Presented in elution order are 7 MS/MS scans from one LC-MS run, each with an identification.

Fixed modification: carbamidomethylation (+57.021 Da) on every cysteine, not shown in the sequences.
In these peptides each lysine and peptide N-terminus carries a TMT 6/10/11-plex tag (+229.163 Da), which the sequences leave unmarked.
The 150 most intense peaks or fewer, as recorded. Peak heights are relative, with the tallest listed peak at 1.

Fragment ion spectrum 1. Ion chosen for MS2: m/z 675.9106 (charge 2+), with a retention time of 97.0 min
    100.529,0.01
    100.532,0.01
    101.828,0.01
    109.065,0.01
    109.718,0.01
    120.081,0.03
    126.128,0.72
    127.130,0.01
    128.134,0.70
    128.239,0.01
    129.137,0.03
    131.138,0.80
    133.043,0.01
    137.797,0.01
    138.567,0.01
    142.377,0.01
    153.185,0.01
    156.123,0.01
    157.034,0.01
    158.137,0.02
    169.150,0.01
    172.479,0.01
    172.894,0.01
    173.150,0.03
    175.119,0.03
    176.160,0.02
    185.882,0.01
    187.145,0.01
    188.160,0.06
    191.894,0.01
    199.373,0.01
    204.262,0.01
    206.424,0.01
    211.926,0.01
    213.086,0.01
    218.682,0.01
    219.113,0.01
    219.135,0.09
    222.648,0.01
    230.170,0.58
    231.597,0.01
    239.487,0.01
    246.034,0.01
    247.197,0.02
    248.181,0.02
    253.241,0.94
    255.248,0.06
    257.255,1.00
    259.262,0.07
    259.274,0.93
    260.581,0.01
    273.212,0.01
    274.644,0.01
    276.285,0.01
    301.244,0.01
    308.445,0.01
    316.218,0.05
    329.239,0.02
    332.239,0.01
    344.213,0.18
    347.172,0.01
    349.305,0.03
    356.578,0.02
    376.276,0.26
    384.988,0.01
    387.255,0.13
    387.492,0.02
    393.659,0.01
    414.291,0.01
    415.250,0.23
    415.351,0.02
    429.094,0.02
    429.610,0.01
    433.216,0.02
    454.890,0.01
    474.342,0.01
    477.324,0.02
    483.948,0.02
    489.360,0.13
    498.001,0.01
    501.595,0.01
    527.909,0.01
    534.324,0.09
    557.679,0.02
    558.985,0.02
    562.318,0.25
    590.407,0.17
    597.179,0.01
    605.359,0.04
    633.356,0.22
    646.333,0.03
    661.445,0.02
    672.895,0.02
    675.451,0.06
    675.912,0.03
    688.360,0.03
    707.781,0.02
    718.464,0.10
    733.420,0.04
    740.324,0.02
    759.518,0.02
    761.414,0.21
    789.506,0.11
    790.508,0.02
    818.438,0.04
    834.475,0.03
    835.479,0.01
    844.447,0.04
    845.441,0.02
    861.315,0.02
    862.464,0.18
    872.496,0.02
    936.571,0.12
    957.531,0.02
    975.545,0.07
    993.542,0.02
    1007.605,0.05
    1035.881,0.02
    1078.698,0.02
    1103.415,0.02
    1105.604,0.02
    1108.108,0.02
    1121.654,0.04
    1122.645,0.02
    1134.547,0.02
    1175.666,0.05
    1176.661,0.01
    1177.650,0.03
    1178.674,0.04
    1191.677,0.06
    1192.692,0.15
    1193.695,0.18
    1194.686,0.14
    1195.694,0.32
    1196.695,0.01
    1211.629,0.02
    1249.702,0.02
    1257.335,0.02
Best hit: NAFAQTIK 99%
Fragment ions: 131.138 reporter; 126.128 reporter; 128.134 reporter; 230.170 cleaved tag; 376.276 y(1); 562.318 b(3); 415.250 b(2); 633.356 b(4); 761.414 b(5); 344.213 b(1); 862.464 b(6); 590.407 y(3); 489.360 y(2); 387.255 a(2); 936.571 y(6); 789.506 y(5); 718.464 y(4); 534.324 a(3); 975.545 b(7); 1007.605 y(7); 316.218 a(1); 605.359 a(4); 733.420 a(5); 844.447 b(6)-H2O; 675.912 parent^2; 120.081 immonium F; 129.137 reporter; 957.531 b(7)-H2O; 790.508 y(5) iso1; 347.172 internal-FAQ; 127.130 reporter

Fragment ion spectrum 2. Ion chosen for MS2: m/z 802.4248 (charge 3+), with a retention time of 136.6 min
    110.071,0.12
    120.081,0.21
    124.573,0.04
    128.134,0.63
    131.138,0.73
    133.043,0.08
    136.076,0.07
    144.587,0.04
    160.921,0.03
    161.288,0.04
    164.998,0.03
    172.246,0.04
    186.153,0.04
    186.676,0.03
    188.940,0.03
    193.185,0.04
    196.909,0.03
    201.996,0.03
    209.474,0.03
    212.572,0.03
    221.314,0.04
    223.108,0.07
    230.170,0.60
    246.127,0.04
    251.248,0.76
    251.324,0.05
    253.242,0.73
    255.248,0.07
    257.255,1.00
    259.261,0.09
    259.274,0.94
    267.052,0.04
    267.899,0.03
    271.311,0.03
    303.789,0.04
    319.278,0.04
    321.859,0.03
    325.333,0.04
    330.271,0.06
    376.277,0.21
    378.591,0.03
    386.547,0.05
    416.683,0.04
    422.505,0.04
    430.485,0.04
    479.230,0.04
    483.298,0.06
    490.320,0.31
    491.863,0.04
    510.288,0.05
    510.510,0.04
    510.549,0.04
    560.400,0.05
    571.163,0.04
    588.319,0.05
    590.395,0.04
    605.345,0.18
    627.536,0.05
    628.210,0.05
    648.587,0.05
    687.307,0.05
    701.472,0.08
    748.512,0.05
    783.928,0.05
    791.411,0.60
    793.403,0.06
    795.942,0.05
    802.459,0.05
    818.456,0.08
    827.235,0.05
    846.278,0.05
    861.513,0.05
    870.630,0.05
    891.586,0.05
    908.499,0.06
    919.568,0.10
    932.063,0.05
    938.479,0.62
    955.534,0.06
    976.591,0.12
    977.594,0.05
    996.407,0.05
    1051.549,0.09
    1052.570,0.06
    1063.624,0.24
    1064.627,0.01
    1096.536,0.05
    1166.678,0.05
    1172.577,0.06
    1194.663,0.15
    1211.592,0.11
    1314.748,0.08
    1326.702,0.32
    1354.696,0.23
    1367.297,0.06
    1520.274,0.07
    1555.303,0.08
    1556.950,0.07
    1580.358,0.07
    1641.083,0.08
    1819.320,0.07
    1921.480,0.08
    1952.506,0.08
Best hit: KNAFGSMCIFGEDNK 99%
Fragment ions: 131.138 reporter; 128.134 reporter; 938.479 y(6); 230.170 cleaved tag; 791.411 y(5); 1326.702 a(8); 490.320 y(2); 1063.624 b(6); 1354.696 b(8); 376.277 y(1); 120.081 immonium F; 605.345 y(3); 1194.663 b(7); 976.591 b(5); 1211.592 y(8); 919.568 b(4); 1051.549 y(7); 701.472 b(2); 133.043 immonium C(cam); 1166.678 a(7); 977.594 b(5) iso1; 891.586 a(4); 588.319 y(3)-NH3; 1064.627 b(6) iso1

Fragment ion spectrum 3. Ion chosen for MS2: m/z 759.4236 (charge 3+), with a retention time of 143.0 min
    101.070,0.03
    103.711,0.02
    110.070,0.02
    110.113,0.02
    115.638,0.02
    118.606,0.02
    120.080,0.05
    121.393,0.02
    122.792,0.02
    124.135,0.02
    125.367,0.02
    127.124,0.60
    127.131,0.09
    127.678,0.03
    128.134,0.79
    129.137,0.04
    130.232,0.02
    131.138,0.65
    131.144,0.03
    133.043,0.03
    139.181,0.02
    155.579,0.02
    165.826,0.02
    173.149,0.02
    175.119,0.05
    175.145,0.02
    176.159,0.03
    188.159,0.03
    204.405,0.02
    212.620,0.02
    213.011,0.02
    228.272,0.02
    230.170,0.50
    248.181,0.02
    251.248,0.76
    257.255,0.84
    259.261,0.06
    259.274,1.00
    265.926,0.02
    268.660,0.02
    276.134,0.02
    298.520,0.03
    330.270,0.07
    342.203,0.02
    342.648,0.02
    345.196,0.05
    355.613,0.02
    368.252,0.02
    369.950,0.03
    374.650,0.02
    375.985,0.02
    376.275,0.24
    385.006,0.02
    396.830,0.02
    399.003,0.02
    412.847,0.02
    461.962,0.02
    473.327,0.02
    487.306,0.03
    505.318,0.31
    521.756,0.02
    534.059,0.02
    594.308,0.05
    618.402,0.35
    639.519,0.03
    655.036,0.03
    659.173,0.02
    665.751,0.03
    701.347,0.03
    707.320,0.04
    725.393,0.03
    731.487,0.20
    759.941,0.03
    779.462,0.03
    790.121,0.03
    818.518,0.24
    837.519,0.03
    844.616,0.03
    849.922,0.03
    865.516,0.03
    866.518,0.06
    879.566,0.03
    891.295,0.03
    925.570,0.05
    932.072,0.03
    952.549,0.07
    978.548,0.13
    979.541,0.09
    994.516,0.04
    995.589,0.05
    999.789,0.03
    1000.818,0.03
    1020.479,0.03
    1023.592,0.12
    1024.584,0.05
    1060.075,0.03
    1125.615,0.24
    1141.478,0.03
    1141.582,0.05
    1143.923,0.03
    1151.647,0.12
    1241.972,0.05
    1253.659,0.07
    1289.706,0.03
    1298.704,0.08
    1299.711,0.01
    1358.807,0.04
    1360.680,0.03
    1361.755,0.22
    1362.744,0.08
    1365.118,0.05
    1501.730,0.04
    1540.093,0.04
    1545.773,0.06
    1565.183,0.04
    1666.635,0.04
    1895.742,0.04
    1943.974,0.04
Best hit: DKYSAQFCSLLEK 99%
Fragment ions: 128.134 reporter; 131.138 reporter; 127.124 reporter; 230.170 cleaved tag; 618.402 y(3); 505.318 y(2); 1125.615 y(7); 818.518 y(5); 376.275 y(1); 731.487 y(4); 978.548 y(6); 1023.592 b(5); 1151.647 b(6); 127.131 reporter; 1298.704 b(7); 952.549 b(4); 1545.773 b(9); 345.196 b(1); 120.080 immonium F; 995.589 a(5); 129.137 reporter; 133.043 immonium C(cam); 487.306 y(2)-H2O; 837.519 a(3); 865.516 b(3); 131.144 reporter; 101.070 immonium Q; 1299.711 b(7) iso1

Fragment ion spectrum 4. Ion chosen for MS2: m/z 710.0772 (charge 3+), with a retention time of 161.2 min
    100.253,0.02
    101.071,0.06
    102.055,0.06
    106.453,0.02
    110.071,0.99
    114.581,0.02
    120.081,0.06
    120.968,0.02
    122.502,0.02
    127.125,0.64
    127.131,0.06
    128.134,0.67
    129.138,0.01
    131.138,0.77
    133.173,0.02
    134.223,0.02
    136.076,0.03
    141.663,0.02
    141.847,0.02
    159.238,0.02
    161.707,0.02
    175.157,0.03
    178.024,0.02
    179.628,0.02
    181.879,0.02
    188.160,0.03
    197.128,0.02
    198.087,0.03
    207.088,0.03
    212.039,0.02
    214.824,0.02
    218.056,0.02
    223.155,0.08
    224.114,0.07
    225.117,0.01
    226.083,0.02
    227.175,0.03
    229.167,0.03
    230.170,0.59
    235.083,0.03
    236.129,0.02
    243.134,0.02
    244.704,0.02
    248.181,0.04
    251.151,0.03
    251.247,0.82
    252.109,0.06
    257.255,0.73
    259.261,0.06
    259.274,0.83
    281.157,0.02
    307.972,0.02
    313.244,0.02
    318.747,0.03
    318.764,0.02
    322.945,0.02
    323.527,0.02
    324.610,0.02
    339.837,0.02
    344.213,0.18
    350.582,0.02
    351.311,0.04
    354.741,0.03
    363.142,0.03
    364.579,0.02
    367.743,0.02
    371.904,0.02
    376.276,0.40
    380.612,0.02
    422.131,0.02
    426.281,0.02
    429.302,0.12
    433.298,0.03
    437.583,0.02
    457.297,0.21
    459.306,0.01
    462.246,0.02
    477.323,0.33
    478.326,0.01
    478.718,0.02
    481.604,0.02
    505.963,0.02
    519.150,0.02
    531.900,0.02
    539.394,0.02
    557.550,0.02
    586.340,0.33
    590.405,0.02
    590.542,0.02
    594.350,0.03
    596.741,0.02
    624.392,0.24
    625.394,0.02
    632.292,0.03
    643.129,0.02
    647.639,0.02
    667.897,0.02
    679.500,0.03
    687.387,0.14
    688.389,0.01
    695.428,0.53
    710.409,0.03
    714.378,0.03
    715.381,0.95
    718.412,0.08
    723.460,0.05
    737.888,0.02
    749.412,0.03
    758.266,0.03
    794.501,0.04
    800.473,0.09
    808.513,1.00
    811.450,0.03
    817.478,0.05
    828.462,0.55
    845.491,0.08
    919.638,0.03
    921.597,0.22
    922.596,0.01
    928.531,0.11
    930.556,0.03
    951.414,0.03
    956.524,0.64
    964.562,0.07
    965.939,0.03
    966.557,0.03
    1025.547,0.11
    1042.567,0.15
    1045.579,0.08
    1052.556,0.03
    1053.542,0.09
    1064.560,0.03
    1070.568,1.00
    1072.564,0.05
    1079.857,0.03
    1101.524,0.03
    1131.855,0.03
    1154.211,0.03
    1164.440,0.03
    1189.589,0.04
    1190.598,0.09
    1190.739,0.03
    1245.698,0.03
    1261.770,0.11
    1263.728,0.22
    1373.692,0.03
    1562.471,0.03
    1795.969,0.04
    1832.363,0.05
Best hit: NIEELQNHILAFTK 99%
Fragment ions: 808.513 y(5); 1070.568 b(7); 110.071 immonium H; 715.381 b(4); 131.138 reporter; 128.134 reporter; 127.125 reporter; 956.524 b(6); 230.170 cleaved tag; 828.462 b(5); 695.428 y(4); 376.276 y(1); 586.340 b(3); 477.323 y(2); 624.392 y(3); 921.597 y(6); 457.297 b(2); 344.213 b(1); 1042.567 a(7); 687.387 a(4); 429.302 a(2); 928.531 a(6); 1190.598 b(8)-NH3; 800.473 a(5); 1053.542 b(7)-NH3; 223.155 internal-HI-CO; 224.114 internal-NH-CO; 101.071 immonium Q; 102.055 immonium E; 127.131 reporter; 252.109 internal-NH; 120.081 immonium F; 1052.556 b(7)-H2O; 251.151 internal-HI; 227.175 internal-IL; 243.134 internal-IE; 625.394 y(3) iso1; 922.596 y(6) iso1; 225.117 internal-NH-CO iso1; 478.326 y(2) iso1; 688.389 a(4) iso1; 129.138 reporter

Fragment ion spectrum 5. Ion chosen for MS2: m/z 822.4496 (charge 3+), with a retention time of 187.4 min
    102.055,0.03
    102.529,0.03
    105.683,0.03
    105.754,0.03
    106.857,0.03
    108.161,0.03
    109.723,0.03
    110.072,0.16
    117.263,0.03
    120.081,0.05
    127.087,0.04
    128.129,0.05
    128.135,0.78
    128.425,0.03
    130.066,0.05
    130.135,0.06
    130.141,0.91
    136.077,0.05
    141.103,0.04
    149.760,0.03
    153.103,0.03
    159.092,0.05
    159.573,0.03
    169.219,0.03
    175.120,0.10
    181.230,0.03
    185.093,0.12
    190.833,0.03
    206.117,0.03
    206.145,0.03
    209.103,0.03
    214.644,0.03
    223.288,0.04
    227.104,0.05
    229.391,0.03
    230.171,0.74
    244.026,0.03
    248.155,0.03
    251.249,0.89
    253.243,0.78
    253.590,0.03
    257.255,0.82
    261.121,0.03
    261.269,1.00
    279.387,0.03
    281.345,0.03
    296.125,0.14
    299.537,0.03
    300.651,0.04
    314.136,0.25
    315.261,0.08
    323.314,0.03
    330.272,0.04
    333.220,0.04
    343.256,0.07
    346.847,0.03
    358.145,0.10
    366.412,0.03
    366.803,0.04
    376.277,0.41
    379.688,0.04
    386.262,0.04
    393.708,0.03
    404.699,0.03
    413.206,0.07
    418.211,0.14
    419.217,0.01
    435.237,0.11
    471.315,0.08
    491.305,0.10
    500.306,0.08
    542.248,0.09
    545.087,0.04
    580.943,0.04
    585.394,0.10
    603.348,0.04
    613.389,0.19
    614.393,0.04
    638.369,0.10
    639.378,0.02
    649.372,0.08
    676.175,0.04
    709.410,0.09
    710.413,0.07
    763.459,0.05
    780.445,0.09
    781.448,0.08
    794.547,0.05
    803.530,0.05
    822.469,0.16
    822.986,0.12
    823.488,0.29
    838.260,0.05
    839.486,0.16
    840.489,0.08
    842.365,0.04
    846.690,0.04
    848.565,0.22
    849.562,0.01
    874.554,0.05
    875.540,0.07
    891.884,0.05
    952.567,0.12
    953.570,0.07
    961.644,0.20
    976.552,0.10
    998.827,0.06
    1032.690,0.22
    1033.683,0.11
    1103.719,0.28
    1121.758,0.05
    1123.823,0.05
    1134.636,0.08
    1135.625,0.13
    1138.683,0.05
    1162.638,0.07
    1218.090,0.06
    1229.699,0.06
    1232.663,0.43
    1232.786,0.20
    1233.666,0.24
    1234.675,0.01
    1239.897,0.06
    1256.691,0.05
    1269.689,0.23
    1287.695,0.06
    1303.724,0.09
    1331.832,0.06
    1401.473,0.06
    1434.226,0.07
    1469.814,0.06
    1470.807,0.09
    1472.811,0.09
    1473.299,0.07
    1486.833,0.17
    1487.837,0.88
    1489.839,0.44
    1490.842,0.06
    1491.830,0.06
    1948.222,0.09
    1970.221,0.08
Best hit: MKEEWAPMELITIPYR 90%
Fragment ions: 130.141 reporter; 128.135 reporter; 230.171 cleaved tag; 418.211 y(3)-NH3; 1135.625 y(9); 435.237 y(3); 175.120 y(1); 976.552 b(4); 1303.724 y(11); 649.372 y(5); 1162.638 b(5); 875.540 y(7); 130.135 reporter; 136.077 immonium Y; 128.129 reporter; 159.092 immonium W; 333.220 a(1); 102.055 immonium E; 419.217 y(3)-NH3 iso1

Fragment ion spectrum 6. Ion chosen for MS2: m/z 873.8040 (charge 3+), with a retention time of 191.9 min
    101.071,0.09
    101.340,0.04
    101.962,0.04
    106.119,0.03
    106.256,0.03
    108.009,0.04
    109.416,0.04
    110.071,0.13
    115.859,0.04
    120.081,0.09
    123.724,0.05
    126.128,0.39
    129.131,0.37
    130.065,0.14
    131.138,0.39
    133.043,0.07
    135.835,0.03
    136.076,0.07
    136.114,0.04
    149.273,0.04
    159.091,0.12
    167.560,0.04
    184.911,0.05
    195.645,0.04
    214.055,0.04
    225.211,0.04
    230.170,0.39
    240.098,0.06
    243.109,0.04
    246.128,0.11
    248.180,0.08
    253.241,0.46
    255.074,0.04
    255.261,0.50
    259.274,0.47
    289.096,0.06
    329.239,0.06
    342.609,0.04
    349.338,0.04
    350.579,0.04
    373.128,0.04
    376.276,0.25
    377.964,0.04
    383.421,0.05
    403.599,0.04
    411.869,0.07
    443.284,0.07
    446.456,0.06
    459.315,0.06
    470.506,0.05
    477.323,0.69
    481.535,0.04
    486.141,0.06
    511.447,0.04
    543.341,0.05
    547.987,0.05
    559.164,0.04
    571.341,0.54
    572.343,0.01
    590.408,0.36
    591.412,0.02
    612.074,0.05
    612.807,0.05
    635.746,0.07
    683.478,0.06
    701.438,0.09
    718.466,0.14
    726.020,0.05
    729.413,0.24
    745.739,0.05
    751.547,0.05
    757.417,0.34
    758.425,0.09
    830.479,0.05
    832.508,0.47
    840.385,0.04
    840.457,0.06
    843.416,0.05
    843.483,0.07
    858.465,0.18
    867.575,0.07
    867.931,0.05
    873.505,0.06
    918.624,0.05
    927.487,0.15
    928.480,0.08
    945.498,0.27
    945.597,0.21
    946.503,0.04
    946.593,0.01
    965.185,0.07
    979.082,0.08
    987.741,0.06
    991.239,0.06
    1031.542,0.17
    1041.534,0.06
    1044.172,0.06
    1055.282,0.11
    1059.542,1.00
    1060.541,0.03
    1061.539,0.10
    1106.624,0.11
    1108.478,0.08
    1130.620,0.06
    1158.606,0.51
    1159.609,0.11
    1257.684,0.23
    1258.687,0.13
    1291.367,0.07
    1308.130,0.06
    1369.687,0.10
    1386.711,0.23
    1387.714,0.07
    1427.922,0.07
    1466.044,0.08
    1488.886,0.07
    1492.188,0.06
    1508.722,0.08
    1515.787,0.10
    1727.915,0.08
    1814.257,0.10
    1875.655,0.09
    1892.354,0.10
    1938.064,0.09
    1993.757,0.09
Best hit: VNQWTSNVVEQCLNQLTK 99%
Fragment ions: 1059.542 b(7); 477.323 y(2); 571.341 b(3); 1158.606 b(8); 832.508 y(5); 126.128 reporter; 230.170 cleaved tag; 131.138 reporter; 129.131 reporter; 590.408 y(3); 757.417 b(4); 945.498 b(6); 376.276 y(1); 1386.711 b(10); 1257.684 b(9); 945.597 y(6); 858.465 b(5); 1031.542 a(7); 927.487 b(6)-H2O; 718.466 y(4); 1258.687 b(9) iso1; 159.091 immonium W; 1159.609 b(8) iso1; 1369.687 b(10)-NH3; 701.438 y(4)-NH3; 101.071 immonium Q; 758.425 b(4) iso1; 443.284 b(2); 1387.714 b(10) iso1; 133.043 immonium C(cam); 1041.534 b(7)-H2O; 1130.620 a(8); 840.457 b(5)-H2O; 289.096 internal-QC; 329.239 b(1); 459.315 y(2)-H2O; 543.341 a(3); 946.503 b(6) iso1; 243.109 internal-NQ; 1060.541 b(7) iso1; 591.412 y(3) iso1; 572.343 b(3) iso1; 946.593 y(6) iso1

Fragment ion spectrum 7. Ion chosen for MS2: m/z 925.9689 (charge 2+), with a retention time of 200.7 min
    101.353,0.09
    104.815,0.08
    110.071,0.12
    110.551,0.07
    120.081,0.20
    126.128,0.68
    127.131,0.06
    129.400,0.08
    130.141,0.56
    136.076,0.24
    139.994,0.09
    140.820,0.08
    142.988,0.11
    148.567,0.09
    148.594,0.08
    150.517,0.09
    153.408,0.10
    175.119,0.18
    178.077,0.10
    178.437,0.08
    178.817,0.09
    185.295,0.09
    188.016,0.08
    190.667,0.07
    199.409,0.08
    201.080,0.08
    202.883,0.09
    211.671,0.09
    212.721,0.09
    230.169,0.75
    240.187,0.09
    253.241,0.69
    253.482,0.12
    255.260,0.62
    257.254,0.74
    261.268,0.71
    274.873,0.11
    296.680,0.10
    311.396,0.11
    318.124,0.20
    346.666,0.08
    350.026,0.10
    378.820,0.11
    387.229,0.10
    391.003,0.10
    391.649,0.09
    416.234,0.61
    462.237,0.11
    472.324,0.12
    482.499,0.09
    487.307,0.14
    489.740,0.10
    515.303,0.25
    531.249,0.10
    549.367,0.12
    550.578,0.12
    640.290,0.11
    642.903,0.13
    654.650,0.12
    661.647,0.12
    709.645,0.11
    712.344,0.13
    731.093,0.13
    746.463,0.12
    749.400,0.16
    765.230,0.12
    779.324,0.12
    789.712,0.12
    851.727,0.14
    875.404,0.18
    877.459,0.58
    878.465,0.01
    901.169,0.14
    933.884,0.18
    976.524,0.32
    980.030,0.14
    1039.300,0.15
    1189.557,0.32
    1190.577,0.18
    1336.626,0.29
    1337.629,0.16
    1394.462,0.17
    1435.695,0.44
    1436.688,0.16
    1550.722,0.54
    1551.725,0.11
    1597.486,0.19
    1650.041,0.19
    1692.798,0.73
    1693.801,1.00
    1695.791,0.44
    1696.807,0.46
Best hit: ADVFSQVYTYLCR 99%
Fragment ions: 230.169 cleaved tag; 126.128 reporter; 416.234 b(2); 877.459 b(6); 130.141 reporter; 1550.722 y(12); 1435.695 y(11); 1189.557 y(9); 976.524 b(7); 1336.626 y(10); 515.303 b(3); 136.076 immonium Y; 120.081 immonium F; 318.124 y(2)-NH3; 175.119 y(1); 875.404 y(6); 749.400 b(5); 1337.629 y(10) iso1; 1436.688 y(11) iso1; 487.307 a(3); 712.344 y(5); 1551.725 y(12) iso1; 127.131 reporter; 878.465 b(6) iso1

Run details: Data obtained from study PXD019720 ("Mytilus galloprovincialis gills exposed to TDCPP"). Origin (species): Mytilus galloprovincialis. Sample conditions: run type: fraction series; material: gills; mixed conditions: control, solvent control (acetone) and TDCPP 10 µg/L at 7 and 28 days; extract: high pH reversed-phase peptide fraction; fraction: fraction 7. Digestion of the proteins employed trypsin. The peptides were measured on LTQ Orbitrap Elite.